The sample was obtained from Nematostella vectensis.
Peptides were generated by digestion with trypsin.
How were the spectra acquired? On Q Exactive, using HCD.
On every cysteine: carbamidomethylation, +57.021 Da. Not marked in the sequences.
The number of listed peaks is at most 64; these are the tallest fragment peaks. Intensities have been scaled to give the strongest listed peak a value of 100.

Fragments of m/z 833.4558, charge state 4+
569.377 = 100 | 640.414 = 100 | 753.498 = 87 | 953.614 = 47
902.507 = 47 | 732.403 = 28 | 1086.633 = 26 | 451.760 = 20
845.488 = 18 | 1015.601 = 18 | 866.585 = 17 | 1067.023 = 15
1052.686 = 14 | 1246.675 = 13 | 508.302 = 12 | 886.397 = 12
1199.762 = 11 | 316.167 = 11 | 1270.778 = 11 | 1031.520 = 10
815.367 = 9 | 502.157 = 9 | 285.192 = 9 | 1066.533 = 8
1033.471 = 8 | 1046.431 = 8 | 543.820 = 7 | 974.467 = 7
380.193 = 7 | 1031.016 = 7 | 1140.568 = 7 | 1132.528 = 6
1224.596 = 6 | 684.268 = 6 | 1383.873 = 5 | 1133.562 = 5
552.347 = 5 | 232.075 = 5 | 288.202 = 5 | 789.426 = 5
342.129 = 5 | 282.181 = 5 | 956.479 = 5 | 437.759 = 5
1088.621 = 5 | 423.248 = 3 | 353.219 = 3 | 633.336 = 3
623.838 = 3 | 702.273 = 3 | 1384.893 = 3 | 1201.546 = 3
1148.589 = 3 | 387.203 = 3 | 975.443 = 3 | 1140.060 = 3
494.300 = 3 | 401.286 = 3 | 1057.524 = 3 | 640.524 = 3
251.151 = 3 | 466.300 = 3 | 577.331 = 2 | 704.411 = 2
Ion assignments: 232.08: int. AC, 251.15: b2, 282.18: int. LAP, 285.19: y5^2, 288.20: y2, 342.13: int. PDE, 353.22: int. PVGV, 380.19: b3, 401.29: y3, 423.25: b8^2, 451.76: b9^2, 466.30: int. PVGVI, 502.16: int. CPDE, 508.30: b10^2, 543.82: b11^2, 552.35: y5-NH3, 569.38: y5, 623.84: b12^2, 633.34: b6, 640.41: y6, 702.27: int. PDECSL, 704.41: a7, 732.40: b7, 753.50: y7, 845.49: b8, 866.59: y8, 902.51: b9, 953.61: y9, 974.47: b18^2, 1015.60: b10, 1031.02: b19^2, 1031.52: b19^2 13C, 1052.69: y10, 1057.52: b20-H2O^2, 1066.53: b20^2, 1086.63: b11, 1140.06: b21^2, 1140.57: b21^2 13C, 1199.76: y11, 1246.68: b12, 1270.78: y12, 1383.87: y13
Matches: {"IHEPVGVIGIACPDECSLLAFVSLLAPAIIR": "99%"}
Elemental formula: C151H248N38O42S2 | Precursor error: +1.8 ppm | Matched intensity: 85% | Bond coverage: 20 of 30 | Protein match: Aldehyde dehydrogenase domain-containing protein (NEMVEDRAFT_v1g235302, A7SDD6) | Species: Nematostella vectensis | Observed mass: 3329.794 Da